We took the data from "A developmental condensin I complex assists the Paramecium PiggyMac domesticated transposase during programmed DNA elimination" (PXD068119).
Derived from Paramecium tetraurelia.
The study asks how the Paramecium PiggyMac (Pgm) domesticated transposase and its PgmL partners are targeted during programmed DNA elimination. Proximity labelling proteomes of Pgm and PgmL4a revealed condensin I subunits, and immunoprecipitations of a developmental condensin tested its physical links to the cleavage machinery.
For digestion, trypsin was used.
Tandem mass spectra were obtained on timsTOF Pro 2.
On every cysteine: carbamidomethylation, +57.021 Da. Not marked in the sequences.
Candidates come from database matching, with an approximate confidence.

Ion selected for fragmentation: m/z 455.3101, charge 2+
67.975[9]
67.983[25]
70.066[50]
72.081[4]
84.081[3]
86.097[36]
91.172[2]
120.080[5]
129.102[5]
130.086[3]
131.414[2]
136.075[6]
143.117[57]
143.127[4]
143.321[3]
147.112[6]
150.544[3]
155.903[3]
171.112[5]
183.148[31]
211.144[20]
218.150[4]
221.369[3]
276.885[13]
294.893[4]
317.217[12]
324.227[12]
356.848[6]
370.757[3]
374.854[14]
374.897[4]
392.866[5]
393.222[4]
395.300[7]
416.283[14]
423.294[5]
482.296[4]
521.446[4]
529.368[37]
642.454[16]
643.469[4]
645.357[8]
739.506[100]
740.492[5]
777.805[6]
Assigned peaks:
- y1 +K, 147.112
- y2 +A, 218.150
- y3 +V, 317.217
- y4 +V, 416.283
- y5 +L, 529.368
- y6 +L, 642.454
- y7 +P, 739.506
- b2 +GI, 171.112
- y1-H2O, 129.102
- y1-NH3, 130.086
- a2, 143.117
- internal IP-CO, 183.148
- internal IP, 211.144
- internal IPL, 324.227
- internal PLLV, 423.294
- imm(P), 70.066
- imm(V), 72.081
- imm(K-NH3), 84.081
- imm(L/I), 86.097
Suggested sequence: GIPLLVVAK
Confidence in the match: firm, 99%
Formula: C44H80N10O10; Monoisotopic mass: 908.6059 Da; Error: -0.3 ppm; Backbone bonds with an ion: 7 of 8; Observed mass: 908.606 Da